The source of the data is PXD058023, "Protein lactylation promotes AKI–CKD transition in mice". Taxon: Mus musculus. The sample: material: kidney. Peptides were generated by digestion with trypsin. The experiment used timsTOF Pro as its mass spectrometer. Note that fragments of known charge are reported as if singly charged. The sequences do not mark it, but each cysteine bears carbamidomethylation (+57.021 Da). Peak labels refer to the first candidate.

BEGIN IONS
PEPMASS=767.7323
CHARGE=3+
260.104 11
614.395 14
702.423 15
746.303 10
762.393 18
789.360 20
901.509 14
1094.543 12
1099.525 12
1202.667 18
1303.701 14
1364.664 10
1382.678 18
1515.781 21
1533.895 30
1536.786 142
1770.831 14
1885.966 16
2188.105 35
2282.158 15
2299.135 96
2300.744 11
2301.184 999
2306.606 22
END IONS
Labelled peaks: 614.395: y5 | 901.509: y8 +AES | 1202.667: y10 +SK[+86.0368] | 1885.966: y16 | 2188.105: y19 +SSQ | 1094.543: y19^2 | 1099.525: b10 | 1382.678: b12-H2O | 1770.831: b16-H2O | 2301.184: p
Sequences that fit: {"LSSQQFHEAASK[+86.0368]AESTIKPR": "40%"}